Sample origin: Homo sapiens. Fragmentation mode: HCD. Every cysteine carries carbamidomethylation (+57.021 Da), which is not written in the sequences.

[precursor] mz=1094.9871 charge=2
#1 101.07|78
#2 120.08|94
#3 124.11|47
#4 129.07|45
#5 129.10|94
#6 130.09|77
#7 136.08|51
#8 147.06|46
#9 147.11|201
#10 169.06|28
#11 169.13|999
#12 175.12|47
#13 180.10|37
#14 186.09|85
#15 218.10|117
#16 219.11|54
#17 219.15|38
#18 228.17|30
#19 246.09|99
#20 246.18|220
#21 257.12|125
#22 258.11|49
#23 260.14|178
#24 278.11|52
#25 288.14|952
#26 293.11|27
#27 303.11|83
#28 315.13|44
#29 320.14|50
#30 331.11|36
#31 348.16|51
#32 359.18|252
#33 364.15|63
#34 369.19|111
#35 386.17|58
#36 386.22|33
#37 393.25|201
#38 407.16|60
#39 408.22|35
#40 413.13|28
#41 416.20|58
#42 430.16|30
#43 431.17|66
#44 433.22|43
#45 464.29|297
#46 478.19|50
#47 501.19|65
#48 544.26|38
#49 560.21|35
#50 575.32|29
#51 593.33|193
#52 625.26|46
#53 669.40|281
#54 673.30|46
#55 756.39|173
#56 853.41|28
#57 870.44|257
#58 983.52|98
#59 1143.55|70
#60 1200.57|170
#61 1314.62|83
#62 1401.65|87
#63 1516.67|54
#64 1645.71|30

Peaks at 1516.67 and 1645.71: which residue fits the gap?
A gap of 129.04 fits glutamate (E), residue mass 129.04.

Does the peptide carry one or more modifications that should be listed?
Yes, it has carbamylation on the N-terminus.

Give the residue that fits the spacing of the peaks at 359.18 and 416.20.
The peaks are 57.02 apart, matching glycine (G) with residue mass 57.02.

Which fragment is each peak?
y1 +K at 147.11, y2 +V at 246.18, y3 +F at 393.25, y4 +A at 464.29, y5 +E at 593.33, y6 +Y at 756.39, y7 +N at 870.44, y8 +I at 983.52, y9 +C at 1143.55, y10 +G at 1200.57, y11 +N at 1314.62, y12 +S at 1401.65, y13 +D at 1516.67, y14 +E at 1645.71, b2 +(carb)-LM at 288.14, b3 +A at 359.18, b4 +G at 416.20, b5 +Q at 544.26, b6 +E at 673.30, y1-NH3 at 130.09, y2-H2O at 228.17, y5-H2O at 575.32, y7-NH3 at 853.41, a1 at 129.10, a2 at 260.14, int. AG at 129.07, int. GQ at 186.09, int. AF at 219.11, int. AGQ at 257.12, int. QE at 258.11, int. NY at 278.11, int. YE at 293.11, int. GQE at 315.13, int. EAF at 348.16, int. YEA at 364.15, int. AGQE at 386.17, int. NYE at 407.16, int. GQED at 430.16, int. NYEA at 478.19, immonium Q at 101.07, immonium F at 120.08, immonium Y at 136.08

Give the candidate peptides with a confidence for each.
(carb)-LMAGQEDSNGCINYEAFVK (confident)

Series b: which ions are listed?
b2, b3, b4, b5 and b6.